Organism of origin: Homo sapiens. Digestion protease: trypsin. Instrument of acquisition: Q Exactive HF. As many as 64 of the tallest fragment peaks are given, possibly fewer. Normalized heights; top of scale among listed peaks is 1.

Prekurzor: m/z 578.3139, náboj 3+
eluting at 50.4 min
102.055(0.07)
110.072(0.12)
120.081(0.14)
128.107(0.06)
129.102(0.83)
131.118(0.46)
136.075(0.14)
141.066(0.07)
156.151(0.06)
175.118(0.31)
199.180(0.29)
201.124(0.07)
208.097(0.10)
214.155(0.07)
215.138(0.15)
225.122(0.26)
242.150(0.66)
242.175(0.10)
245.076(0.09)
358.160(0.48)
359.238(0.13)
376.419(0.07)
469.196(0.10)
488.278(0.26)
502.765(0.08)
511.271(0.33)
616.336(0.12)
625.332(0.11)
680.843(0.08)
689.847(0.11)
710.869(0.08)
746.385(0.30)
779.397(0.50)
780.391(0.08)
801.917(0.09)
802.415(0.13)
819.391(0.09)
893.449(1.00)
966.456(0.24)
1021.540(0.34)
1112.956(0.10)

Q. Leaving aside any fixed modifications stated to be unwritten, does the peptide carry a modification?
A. None.

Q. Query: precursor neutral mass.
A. With 1.00728 as the proton mass, (m/z − 1.00728) × 3 = 1731.920 Da.

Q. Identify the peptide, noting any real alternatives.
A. IQLEDIKNYQEALR
Estimated confidence: secure, 99%
Other candidates: none

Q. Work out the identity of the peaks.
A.
y7	893.449
b2	242.150
y6	779.397
int(LED)	358.160
y8	1021.540
y8 2+	511.271
y1	175.118
y12 2+	746.385
b2-NH3	225.122
y4	488.278
immonium Y	136.075
y3	359.238
y13-NH3 2+ iso1	802.415
y5	616.336
y11 2+	689.847
y10 2+	625.332
int(ED)	245.076
y13-NH3 2+	801.917
y11-H2O 2+	680.843
y8-NH3 2+	502.765
a2	214.155
immonium E	102.055

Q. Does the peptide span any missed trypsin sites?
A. The number of missed sites is 1: after K7.

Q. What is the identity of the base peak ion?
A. The ion observed at m/z 893.449 is y7. It represents the last 7 residues (NYQEALR), charge 1+.